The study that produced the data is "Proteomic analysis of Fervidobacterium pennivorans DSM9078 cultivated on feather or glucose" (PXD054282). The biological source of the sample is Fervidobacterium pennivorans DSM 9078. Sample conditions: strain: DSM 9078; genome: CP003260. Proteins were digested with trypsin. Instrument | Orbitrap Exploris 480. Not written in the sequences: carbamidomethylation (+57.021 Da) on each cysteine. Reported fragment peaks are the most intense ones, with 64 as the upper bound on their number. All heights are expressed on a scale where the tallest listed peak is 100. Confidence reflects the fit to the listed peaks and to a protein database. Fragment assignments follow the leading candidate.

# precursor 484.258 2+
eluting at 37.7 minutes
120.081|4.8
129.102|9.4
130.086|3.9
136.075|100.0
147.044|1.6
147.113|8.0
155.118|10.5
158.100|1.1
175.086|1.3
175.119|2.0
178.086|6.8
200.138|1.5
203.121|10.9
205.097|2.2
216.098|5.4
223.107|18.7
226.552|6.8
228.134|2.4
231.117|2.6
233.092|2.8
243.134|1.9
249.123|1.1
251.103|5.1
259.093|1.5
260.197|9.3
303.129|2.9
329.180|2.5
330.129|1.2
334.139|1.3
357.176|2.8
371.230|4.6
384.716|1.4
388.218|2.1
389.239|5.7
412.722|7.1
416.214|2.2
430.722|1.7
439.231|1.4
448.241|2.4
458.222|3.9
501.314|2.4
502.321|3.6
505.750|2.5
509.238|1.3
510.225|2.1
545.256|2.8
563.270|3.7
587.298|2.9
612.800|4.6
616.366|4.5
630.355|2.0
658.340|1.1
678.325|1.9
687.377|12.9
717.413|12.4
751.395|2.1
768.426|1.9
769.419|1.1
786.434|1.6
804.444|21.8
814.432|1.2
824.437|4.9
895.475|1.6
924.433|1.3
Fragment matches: 147.11 -> y1 +K, 260.20 -> y2 +L, 389.24 -> y3 +E, 502.32 -> y4 +I, 616.37 -> y5 +N, 717.41 -> y6 +T, 804.44 -> y7 +S, 251.10 -> b2 +YS, 129.10 -> y1-H2O, 130.09 -> y1-NH3, 371.23 -> y3-H2O, 786.43 -> y7-H2O, 233.09 -> b2-H2O, 334.14 -> b3-H2O, 223.11 -> a2, 200.14 -> int(NI-CO), 216.10 -> int(TN), 228.13 -> int(NI), 243.13 -> int(IE), 303.13 -> int(STN), 329.18 -> int(TNI), 357.18 -> int(NIE), 416.21 -> int(STNI), 458.22 -> int(TNIE), 136.08 -> imm. Y
Assignment: YSTNIELK (99%)
Elemental formula: C43H70N10O15 | Monoisotopic mass: 966.5022 Da | Bond coverage: 7 of 7 | Source protein: Zn-dependent protease-like protein (Ferpe_1909, H9UEL5) | Species: Fervidobacterium pennivorans